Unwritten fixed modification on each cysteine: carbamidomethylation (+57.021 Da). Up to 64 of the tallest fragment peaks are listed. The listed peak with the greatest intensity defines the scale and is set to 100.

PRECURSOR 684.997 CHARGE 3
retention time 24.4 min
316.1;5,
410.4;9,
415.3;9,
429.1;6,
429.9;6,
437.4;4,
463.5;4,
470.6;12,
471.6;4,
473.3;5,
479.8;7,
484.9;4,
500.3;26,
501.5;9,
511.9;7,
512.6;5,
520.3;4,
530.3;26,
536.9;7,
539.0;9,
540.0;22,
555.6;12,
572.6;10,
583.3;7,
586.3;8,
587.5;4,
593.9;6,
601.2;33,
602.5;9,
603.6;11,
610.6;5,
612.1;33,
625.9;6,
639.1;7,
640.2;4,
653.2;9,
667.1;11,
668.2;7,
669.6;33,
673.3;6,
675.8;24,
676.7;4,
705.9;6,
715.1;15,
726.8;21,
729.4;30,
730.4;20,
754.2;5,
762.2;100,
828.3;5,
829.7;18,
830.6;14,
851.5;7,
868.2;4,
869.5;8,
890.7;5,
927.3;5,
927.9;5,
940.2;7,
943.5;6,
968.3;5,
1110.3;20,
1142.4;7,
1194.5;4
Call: KGFAEASNYAAIDNAPEER
Probability: 90%
Modifications: none | Calculated monoisotopic mass: 2051.9548 Da | Cleavages seen: 7 of 18
Peak identities: 316.1 (b3-NH3), 520.3 (b10²⁺), 530.3 (y4), 555.6 (b11²⁺), 583.3 (y5-H2O), 586.3 (b6-H2O), 601.2 (y5), 612.1 (b12²⁺), 669.6 (b13²⁺), 715.1 (y6), 726.8 (b14²⁺), 762.2 (b15²⁺), 943.5 (y8), 968.3 (b9), 1110.3 (b11)

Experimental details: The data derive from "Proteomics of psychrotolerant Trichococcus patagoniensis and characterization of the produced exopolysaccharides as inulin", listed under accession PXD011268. The material is from Trichococcus patagoniensis. Proteins were subjected to digestion with trypsin. Fragment spectra were generated by CID and measured on LTQ Orbitrap. MS2 resolution: low (0.5 m/z tolerance).